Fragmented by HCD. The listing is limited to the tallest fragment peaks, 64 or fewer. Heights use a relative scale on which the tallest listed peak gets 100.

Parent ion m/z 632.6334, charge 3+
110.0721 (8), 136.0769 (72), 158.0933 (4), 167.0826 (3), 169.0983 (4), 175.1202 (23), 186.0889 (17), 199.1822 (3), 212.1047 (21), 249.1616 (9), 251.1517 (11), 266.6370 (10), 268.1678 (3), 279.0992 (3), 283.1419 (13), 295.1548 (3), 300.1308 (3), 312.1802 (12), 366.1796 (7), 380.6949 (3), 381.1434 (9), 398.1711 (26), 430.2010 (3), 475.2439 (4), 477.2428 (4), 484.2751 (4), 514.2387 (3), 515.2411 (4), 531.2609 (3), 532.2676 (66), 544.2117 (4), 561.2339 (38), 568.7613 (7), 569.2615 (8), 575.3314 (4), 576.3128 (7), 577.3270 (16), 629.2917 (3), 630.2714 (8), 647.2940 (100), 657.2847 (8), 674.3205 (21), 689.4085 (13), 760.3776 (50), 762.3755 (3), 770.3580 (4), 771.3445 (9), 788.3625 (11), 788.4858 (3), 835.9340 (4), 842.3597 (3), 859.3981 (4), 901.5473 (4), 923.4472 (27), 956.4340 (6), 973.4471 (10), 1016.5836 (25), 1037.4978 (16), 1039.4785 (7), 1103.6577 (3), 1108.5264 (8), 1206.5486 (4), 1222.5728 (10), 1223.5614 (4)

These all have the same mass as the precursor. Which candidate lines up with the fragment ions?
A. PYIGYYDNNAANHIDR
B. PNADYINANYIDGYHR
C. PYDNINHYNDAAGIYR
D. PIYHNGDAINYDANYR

B: PNADYINANYIDGYHR. Matched ions (b and y): 1 for A, 20 for B, 2 for C and 1 for D.

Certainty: 0.99
Ion assignments: 110.07 is H immonium | 136.08 is Y immonium | 158.09 is y1-NH3 | 175.12 is y1 | 186.09 is int NA | 212.10 is b2 | 266.64 is y4++ | 279.10 is int DY | 283.14 is b3 | 295.15 is y2-NH3 | 300.13 is int NAN | 312.18 is y2 | 380.69 is y6++ | 381.14 is b4-NH3 | 398.17 is b4 | 475.24 is y3 | 515.24 is y4-NH3 | 532.27 is y4 | 544.21 is b5-NH3 | 561.23 is b5 | 630.27 is y5-NH3 | 647.29 is y5 | 674.32 is b6 | 760.38 is y6 | 770.36 is b7-H2O | 771.34 is b7-NH3 | 788.36 is b7 | 859.40 is b8 | 923.45 is y7 | 973.45 is b9 | 1037.50 is y8 | 1108.53 is y9 | 1222.57 is y10